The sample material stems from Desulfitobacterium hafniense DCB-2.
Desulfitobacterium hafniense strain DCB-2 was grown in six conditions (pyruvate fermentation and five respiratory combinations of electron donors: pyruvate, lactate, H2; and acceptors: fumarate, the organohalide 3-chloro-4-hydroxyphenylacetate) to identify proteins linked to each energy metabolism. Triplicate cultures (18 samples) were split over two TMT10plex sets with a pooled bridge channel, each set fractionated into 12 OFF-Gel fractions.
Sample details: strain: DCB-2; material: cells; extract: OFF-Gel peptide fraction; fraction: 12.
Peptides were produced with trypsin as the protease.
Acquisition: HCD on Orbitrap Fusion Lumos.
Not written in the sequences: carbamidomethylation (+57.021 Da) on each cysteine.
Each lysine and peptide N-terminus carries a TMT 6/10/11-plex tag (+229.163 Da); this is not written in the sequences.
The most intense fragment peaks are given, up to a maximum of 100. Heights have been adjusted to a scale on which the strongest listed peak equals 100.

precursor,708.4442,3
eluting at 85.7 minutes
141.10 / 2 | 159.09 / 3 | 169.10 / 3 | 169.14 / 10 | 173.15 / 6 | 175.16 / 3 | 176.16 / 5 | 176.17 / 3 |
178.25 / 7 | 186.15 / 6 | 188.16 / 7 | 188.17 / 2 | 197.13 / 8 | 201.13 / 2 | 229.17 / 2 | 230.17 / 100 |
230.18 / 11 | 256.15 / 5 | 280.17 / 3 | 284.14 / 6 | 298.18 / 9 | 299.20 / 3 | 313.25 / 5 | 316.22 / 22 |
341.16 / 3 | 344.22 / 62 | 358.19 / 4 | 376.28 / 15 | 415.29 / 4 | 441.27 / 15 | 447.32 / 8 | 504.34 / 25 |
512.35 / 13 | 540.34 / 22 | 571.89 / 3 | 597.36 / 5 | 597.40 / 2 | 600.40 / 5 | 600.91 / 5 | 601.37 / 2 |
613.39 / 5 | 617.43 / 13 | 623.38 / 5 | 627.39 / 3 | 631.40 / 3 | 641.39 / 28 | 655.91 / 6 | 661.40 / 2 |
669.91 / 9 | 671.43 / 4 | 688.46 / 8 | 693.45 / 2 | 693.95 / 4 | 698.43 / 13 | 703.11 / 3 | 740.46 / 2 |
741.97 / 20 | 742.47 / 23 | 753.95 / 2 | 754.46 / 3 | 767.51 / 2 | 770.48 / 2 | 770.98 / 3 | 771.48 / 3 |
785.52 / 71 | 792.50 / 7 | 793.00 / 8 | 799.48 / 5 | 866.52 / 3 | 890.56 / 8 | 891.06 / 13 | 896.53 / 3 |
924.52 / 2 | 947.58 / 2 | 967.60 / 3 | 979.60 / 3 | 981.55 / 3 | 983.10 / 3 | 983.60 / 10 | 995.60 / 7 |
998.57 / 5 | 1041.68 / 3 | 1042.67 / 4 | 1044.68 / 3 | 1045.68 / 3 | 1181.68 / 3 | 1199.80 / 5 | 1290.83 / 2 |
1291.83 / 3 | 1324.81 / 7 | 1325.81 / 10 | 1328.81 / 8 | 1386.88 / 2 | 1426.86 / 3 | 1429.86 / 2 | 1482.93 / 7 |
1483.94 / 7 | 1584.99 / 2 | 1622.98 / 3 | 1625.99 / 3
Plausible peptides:
#1 NPVTPWGKPALGAK (prob. 99%)
Chemical formula: C91[13C]12H166N21[15N]3O23 | Calculated mass: 2122.2871 Da | Error: +11.1 ppm | Backbone bonds with an ion: 13 of 13 | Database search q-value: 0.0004 | Species: Desulfitobacterium hafniense | Measured neutral mass: 2122.311 Da | Order not shown by the fragments: none
Fragment matches: y1 = 376.28, y2 = 447.32, y3 = 504.34, y4 = 617.43, y5 = 688.46, y6 = 785.52, y7(2+) = 571.89, y8 = 1199.80, y8(2+) = 600.40, y9(2+) = 693.45, y10 = 1482.93, y10(2+) = 741.97, y11(2+) = 792.50, y13(2+) = 890.56, b1 = 344.22, b2 = 441.27, b3 = 540.34, b4 = 641.39, b6 = 924.52, b7 = 981.55, b8(2+) = 669.91, b10(2+) = 753.95, y5-NH3 = 671.43, b4-H2O = 623.38, b8-NH3(2+) = 661.40, a1 = 316.22, a3 = 512.35, a4 = 613.39, a6 = 896.53, internal PA-CO = 141.10, internal PA = 169.10, internal PV-CO = 169.14, internal PV = 197.13, internal VT = 201.13, internal PW-CO = 256.15, internal PVT-H2O = 280.17, internal PW = 284.14, internal PVT = 298.18, internal PWG = 341.16, internal GK = 415.29, internal WGK = 601.37, internal PWGK = 698.43, internal PWGKPA = 866.52, immonium W = 159.09, cleaved tag = 230.17, y8(2+)+i = 600.91, y9(2+)+i = 693.95, y10(2+)+i = 742.47, b10(2+)+i = 754.46, y11(2+)+i = 793.00, y13(2+)+i = 891.06, y10+i = 1483.94